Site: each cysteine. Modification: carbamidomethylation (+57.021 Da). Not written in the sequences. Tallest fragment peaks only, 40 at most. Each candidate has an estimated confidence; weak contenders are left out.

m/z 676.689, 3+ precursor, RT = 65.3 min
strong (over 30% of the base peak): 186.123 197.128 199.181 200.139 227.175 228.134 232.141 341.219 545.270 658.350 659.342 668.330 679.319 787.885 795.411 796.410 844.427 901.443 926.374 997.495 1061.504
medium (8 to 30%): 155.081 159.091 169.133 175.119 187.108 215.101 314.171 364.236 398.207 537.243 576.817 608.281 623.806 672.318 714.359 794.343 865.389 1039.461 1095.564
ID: LLNLEQAGKPVADAASM[+15.9949]QR
Estimated probability: 0.99
Next best: none found
Mods: oxidation on M17
Calculated monoisotopic mass: 2027.0470 Da
Share of listed intensity explained: 61%
Bonds covered: 12 of 18
Protein's organism: Escherichia coli
Measured neutral mass: 2027.045 Da
Ions assigned: 199.181 = a2, 1061.504 = y10, 901.443 = y17++, 227.175 = b2, 341.219 = b3, 659.342 = y13++, 228.134 = int(LN), 679.319 = y6, 200.139 = int(LN-CO), 787.885 = y15++, 197.128 = int(PV), 844.427 = y16++, 186.123 = int(GK), 623.806 = y12++, 865.389 = y8, 608.281 = y5, 175.119 = y1, 794.343 = y7, 169.133 = int(PV-CO), 714.359 = y14-H2O++, 537.243 = y4

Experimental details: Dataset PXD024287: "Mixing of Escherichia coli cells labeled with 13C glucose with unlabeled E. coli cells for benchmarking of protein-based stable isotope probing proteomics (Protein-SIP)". Taxonomy: Escherichia coli. The enzyme used for digestion was trypsin. Spectra were acquired by HCD fragmentation; the instrument was Q Exactive Plus.